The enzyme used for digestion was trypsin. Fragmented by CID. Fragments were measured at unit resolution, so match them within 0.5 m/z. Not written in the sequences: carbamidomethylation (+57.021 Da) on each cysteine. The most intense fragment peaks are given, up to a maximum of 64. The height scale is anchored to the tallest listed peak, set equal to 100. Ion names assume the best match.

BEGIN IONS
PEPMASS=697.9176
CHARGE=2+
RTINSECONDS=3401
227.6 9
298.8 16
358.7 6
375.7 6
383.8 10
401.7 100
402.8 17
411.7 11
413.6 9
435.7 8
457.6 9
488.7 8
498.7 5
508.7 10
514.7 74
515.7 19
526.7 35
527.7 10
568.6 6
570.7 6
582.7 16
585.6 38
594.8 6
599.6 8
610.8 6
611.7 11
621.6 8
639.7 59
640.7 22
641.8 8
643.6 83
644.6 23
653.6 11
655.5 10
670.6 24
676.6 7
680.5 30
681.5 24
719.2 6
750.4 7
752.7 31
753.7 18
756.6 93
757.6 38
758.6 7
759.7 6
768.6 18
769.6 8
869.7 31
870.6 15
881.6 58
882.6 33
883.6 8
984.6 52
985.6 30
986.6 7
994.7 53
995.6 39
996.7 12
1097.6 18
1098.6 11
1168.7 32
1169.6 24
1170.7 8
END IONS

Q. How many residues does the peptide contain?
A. 12 residues long.

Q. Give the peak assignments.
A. y6 at 756.6; y5 at 643.6; y4 at 514.7; b6 at 639.7; b8 at 881.6; b9 at 994.7; y8 at 984.6; b9 M+1 at 995.6; y6 M+1 at 757.6; b5 at 526.7; b8 M+1 at 882.6; y10 at 1168.7; b7 at 752.7; y7 at 869.7; y8 M+1 at 985.6; y10 M+1 at 1169.6; y5 M+1 at 644.6; b6 M+1 at 640.7; y4 M+1 at 515.7; b7 M+1 at 753.7; y9 at 1097.6; y7 M+1 at 870.6; y9 M+1 at 1098.6; b4 at 411.7; b5 M+1 at 527.7; b6-H2O at 621.6; y7^2 at 435.7

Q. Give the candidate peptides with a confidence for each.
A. {"LLALDIIELPER": "99%"}

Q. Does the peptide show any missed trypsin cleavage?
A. No missed sites.

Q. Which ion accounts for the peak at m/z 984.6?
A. m/z 984.6: y8, the last 8 residues (DIIELPER), charge 1+.